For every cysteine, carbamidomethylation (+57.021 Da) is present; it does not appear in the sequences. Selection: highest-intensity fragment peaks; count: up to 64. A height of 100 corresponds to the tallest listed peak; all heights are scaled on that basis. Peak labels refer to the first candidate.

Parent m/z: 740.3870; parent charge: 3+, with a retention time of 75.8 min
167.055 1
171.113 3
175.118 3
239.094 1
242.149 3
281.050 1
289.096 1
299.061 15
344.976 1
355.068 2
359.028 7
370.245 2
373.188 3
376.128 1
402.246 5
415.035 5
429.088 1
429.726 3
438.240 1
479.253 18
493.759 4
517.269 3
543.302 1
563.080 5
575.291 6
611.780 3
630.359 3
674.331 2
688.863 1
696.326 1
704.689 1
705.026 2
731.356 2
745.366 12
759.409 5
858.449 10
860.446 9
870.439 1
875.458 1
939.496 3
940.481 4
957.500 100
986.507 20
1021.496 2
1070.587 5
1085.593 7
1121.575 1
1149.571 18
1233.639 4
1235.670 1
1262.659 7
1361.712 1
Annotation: 175.118 (y1 +R), 402.246 (y3 +QV), 517.269 (y4 +D), 630.359 (y5 +L), 759.409 (y6 +E), 860.446 (y7 +T), 957.500 (y8 +P), 479.253 (y8(2+)), 1070.587 (y9 +I), 1233.639 (y10 +Y), 1361.712 (y11 +Q), 370.245 (b4), 674.331 (b7 +SCG), 745.366 (b8 +A), 373.188 (b8(2+)), 858.449 (b9 +I), 429.726 (b9(2+)), 986.507 (b10 +Q), 493.759 (b10(2+)), 1149.571 (b11 +Y), 575.291 (b11(2+)), 1262.659 (b12 +I), 939.496 (y8-18), 940.481 (y8-17), 1121.575 (a11), 171.113 (int. VA), 242.149 (int. IQ), 289.096 (int. CGA), 376.128 (int. ASCG)
Peptide call: KVAASCGAIQYIPTELDQVR - confident
Molecular formula: C96H159N27O31S
Theoretical neutral mass: 2218.1416 Da
Matched intensity: 80%
Protein's organism: Homo sapiens

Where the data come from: Organism: Homo sapiens. Sample details: strain: NB4; material: cells; medium: RPMI-1640; method: label-free nanoLC-MS/MS, Q Exactive, Top10 HCD. Ions fragmented via HCD.